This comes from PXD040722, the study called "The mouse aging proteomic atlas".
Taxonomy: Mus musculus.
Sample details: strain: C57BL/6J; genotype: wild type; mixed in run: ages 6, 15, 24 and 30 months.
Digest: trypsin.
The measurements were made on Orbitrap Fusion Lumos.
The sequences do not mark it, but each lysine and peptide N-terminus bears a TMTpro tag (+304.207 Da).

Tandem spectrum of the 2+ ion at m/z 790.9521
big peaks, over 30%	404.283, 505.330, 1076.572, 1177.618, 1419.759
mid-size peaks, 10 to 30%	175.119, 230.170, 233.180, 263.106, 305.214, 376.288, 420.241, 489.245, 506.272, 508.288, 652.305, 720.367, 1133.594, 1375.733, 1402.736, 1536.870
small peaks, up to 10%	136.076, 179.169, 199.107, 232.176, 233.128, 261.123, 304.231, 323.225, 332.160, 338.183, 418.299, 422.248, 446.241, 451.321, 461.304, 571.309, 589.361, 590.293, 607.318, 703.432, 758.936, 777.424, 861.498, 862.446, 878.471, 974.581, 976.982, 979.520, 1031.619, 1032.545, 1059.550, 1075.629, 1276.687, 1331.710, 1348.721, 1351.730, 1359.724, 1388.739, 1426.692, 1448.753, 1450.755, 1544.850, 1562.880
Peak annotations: 175.119 -> y1, 506.272 -> y3, 1076.572 -> y8, 418.299 -> b1, 505.330 -> b2, 1075.629 -> b7, 489.245 -> y3-NH3, 1059.550 -> y8-NH3, 305.214 -> whole tag
First choice: LSQSLLELW(+31.99)R (confidence 85%)
Elemental formula: C65[13C]7H118N16[15N]2O21 | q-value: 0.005 | Order not shown by the fragments: Q3-E7, L8-W9